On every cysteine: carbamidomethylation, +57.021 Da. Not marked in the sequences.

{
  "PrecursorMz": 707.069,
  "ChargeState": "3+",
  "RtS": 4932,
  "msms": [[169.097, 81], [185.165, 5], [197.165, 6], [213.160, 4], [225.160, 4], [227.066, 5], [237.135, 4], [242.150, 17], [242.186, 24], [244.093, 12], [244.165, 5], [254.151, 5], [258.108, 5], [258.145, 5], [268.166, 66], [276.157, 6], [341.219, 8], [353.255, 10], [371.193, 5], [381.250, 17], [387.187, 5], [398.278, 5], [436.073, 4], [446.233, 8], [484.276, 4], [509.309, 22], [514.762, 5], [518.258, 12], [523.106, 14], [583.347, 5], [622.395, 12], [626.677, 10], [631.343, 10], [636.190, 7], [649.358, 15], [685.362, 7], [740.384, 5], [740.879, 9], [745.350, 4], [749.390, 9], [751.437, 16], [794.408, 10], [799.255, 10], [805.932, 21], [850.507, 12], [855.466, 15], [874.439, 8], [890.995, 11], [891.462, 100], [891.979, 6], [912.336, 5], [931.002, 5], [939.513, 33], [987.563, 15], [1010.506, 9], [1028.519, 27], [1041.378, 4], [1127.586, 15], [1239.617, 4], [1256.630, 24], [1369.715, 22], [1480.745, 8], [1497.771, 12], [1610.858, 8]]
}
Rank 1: IKPAVLQIEVHPYLNQEK
Est. probability: 0.99
Could also be: none
Bonds covered: 13 of 17
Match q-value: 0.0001
Marked peaks: y2+ (276.157); y4+ (518.258); y5+ (631.343); y6+ (794.408); y7+ (891.462); y7++ (446.233); y8+ (1028.519); y8++ (514.762); y9+ (1127.586); y10+ (1256.630); y11+ (1369.715); y11++ (685.362); y12+ (1497.771); y12++ (749.390); y13+ (1610.858); y13++ (805.932); y14++ (855.466); y16++ (939.513); y16+++ (626.677); b2+ (242.186); y2-H2O+ (258.145); y3-NH3+ (387.187); y7-NH3+ (874.439); y8-H2O+ (1010.506); y12-NH3+ (1480.745); y12-H2O++ (740.384); y12-NH3++ (740.879); y16-NH3++ (931.002); b2-NH3+ (225.160); internal PA (169.097); internal VL-CO (185.165); internal VL (213.160); internal VH (237.135); internal LQ (242.150); internal QE (258.108); internal PAV (268.166); internal VLQ (341.219); internal QIE (371.193); internal PAVL (381.250); internal LQIE (484.276); internal PAVLQ (509.309); internal PAVLQI (622.395); internal PYLNQE (745.350)

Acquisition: The sample was sourced from Bombyx mori. Experimental condition: material: whole animal; time: egg, freshly laid (white); stage: egg. Proteolysis: trypsin. Fragmentation by HCD; spectra measured on Orbitrap Exploris 480.